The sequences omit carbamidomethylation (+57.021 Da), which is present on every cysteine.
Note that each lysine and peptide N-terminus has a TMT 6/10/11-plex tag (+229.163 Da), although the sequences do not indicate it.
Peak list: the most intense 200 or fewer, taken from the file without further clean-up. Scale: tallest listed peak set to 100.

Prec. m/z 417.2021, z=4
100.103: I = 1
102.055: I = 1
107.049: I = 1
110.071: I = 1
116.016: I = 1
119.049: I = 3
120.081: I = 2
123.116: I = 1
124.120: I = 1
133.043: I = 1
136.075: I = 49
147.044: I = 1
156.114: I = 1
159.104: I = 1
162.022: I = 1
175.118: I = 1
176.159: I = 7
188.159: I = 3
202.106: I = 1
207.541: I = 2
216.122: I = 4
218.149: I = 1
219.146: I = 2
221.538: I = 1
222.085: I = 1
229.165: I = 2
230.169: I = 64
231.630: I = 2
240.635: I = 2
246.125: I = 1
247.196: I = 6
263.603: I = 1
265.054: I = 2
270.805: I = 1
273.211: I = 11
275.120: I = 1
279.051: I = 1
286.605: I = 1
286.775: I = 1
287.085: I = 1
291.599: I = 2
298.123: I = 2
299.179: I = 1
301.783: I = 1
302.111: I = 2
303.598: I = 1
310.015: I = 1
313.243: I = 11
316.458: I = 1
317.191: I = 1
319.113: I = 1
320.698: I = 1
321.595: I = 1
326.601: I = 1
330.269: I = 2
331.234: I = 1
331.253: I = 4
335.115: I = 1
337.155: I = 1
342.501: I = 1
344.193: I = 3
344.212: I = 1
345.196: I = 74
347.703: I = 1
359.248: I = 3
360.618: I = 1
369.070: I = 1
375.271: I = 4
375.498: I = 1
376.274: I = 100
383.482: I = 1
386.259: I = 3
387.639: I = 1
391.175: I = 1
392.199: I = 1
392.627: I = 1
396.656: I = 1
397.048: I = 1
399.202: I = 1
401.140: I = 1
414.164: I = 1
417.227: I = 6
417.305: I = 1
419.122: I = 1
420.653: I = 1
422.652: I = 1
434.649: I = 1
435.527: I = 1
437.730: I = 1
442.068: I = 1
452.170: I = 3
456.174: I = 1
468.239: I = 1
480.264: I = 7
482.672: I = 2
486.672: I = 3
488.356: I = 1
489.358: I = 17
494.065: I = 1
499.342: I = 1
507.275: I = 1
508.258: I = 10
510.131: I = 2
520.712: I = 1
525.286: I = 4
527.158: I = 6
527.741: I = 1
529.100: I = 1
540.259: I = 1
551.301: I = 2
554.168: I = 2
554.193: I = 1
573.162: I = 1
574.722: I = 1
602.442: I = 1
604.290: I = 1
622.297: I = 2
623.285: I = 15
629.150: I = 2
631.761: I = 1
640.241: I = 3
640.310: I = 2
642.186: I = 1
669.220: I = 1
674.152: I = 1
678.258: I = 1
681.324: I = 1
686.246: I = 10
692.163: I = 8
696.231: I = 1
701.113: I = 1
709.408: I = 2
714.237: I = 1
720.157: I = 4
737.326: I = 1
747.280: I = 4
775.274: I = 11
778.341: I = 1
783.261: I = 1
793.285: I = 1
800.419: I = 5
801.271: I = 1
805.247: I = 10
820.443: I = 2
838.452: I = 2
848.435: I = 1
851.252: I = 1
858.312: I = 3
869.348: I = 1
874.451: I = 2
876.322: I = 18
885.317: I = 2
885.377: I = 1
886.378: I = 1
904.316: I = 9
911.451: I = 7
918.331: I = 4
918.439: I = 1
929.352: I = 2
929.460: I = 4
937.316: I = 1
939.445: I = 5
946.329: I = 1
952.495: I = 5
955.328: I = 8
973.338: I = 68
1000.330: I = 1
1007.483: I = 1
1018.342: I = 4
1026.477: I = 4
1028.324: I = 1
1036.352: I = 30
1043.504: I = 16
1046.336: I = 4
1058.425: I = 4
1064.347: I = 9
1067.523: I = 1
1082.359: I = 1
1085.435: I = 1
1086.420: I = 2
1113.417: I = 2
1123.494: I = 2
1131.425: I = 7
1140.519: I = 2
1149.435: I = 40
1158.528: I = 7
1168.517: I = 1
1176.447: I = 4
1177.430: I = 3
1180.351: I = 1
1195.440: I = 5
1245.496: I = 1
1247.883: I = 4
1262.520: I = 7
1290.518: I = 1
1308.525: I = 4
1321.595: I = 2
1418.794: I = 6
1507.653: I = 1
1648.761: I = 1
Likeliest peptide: DYDNECLLK with a calcium ion in place of two protons (+37.947 Da); the site is not settled
How sure: probable
Neutral mass: 1664.779 Da
Peak identities: 133.043 is imm. C(cam) | 136.075 is imm. Y | 230.169 is cleaved tag | 345.196 is b1 | 359.248 is y1-17 | 376.274 is y1 | 442.068 is int NE(ca)C | 480.264 is a2 | 489.358 is y2 | 508.258 is b2 | 554.193 is int E(ca)CLL | 602.442 is y3 | 623.285 is b3 | 737.326 is b4 | 876.322 is a5 | 904.316 is b5 | 911.451 is y5-18 | 929.460 is y5 | 1026.477 is y6-17 | 1036.352 is a6 | 1043.504 is y6 | 1046.336 is b6-18 | 1064.347 is b6 | 1140.519 is y7-18 | 1149.435 is a7 | 1158.528 is y7 | 1177.430 is b7 | 1262.520 is a8 | 1290.518 is b8 | 1321.595 is y8

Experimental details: The sample is from Nematostella vectensis. The sample: material: decellularized mesoglea (extracellular matrix). Proteolysis was carried out with trypsin. Run on Q Exactive.